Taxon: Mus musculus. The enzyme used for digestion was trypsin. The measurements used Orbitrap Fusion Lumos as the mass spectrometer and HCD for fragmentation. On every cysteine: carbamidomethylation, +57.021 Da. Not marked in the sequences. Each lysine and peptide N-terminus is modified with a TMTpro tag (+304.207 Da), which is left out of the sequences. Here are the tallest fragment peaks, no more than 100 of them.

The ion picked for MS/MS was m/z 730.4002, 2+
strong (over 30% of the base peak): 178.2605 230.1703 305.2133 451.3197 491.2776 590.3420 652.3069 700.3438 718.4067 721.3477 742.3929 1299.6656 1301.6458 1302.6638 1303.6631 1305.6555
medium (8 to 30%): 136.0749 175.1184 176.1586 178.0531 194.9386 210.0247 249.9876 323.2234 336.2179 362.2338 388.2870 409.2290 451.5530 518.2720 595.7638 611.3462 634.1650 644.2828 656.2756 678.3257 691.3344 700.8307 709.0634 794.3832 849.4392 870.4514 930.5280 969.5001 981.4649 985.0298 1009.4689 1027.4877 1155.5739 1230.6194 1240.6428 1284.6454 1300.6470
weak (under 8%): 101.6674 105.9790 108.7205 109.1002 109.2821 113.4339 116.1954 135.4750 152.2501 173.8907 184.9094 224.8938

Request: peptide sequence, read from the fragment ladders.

A neutral mass of 1458.786 Da follows from the precursor at m/z 730.4002 with charge 2+.

y ladder from the C-terminus, baseline water + proton = 19.018:
y1 451.3197: +432.3019 = K(+304.21)
y2 611.3462: +160.0265 = C(+57.02)
y3 742.3929: +131.0467 = M
y4 870.4514: +128.0585 = Q
y5 969.5001: +99.0487 = V
Remaining mass between the last y ion and MH+: 490.29 = a gap that could be W, or S + V, after taking off the terminal +304.21

b-ion ladder, read starting at the N-terminus, from a single proton (1.007):
b1 362.2338: +361.2265 = G with the terminal +304.21
b2 491.2776: +129.0438 = E
b3 590.3420: +99.0644 = V
b4 718.4067: +128.0647 = Q
b5 849.4392: +131.0325 = M
b6 1009.4689: +160.0297 = C(+57.02)
(MH+ - H2O) less the final b ion: 432.31 = K(+304.21)

The peptide GEVQMCK is the match, with a theoretical mass of 1458.782 Da.

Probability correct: 99%
Fragment annotation: 305.2133 intact tag, 362.2338 b1, 451.3197 y1, 491.2776 b2, 590.3420 b3, 611.3462 y2, 718.4067 b4, 742.3929 y3, 849.4392 b5, 870.4514 y4, 969.5001 y5, 1009.4689 b6